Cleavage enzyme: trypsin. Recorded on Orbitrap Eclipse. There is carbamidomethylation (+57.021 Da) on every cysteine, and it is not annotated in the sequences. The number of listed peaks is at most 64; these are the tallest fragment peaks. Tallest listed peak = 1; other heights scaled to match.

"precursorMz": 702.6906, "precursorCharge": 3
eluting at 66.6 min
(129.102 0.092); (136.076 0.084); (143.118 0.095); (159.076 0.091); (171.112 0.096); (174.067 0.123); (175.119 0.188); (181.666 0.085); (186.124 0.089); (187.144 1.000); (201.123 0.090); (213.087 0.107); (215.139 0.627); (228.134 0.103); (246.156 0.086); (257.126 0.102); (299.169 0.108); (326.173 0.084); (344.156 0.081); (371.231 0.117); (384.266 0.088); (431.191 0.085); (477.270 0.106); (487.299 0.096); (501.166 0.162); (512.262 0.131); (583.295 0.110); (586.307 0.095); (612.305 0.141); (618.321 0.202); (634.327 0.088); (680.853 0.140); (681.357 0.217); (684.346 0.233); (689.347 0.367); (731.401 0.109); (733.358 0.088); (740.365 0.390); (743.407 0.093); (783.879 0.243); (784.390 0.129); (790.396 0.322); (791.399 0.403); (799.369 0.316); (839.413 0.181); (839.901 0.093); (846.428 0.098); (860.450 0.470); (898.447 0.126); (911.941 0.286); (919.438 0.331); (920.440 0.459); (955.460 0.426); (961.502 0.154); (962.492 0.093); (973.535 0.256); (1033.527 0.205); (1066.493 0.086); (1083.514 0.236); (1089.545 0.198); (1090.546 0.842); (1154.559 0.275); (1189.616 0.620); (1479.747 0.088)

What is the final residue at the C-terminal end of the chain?
Arginine (R).

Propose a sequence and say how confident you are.
IGIGAQSPDIAQGVDTAHEAR
Estimated probability: 0.99
Next best: none

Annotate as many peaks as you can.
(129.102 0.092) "none"; (136.076 0.084) "none"; (143.118 0.095) "a2"; (159.076 0.091) "none"; (171.112 0.096) "b2"; (174.067 0.123) "none"; (175.119 0.188) "y1"; (181.666 0.085) "none"; (186.124 0.089) "none"; (187.144 1.000) "none"; (201.123 0.090) "none"; (213.087 0.107) "none"; (215.139 0.627) "none"; (228.134 0.103) "int(GIG)"; (246.156 0.086) "y2"; (257.126 0.102) "int(GAQ)"; (299.169 0.108) "int(GIGA)"; (326.173 0.084) "int(PDI)"; (344.156 0.081) "int(GAQS)"; (371.231 0.117) "none"; (384.266 0.088) "none"; (431.191 0.085) "none"; (477.270 0.106) "none"; (487.299 0.096) "none"; (501.166 0.162) "none"; (512.262 0.131) "y4"; (583.295 0.110) "y5"; (586.307 0.095) "none"; (612.305 0.141) "none"; (618.321 0.202) "none"; (634.327 0.088) "y12^2+"; (680.853 0.140) "none"; (681.357 0.217) "none"; (684.346 0.233) "y6"; (689.347 0.367) "none"; (731.401 0.109) "none"; (733.358 0.088) "none"; (740.365 0.390) "y14^2+"; (743.407 0.093) "none"; (783.879 0.243) "y15^2+"; (784.390 0.129) "none"; (790.396 0.322) "none"; (791.399 0.403) "none"; (799.369 0.316) "y7"; (839.413 0.181) "b9"; (839.901 0.093) "none"; (846.428 0.098) "none"; (860.450 0.470) "none"; (898.447 0.126) "y8"; (911.941 0.286) "y18^2+"; (919.438 0.331) "none"; (920.440 0.459) "none"; (955.460 0.426) "y9"; (961.502 0.154) "none"; (962.492 0.093) "none"; (973.535 0.256) "none"; (1033.527 0.205) "none"; (1066.493 0.086) "y10-NH3"; (1083.514 0.236) "y10"; (1089.545 0.198) "none"; (1090.546 0.842) "none"; (1154.559 0.275) "y11"; (1189.616 0.620) "none"; (1479.747 0.088) "y14"

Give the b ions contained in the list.
b2 and b9.

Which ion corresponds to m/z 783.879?
The annotation at m/z 783.879 is y15^2+, which stands for the last 15 residues (SPDIAQGVDTAHEAR), charge 2+.

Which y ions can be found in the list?
y1, y2, y4, y5, y6, y7, y8, y9, y10, y11, y12, y14, y15 and y18.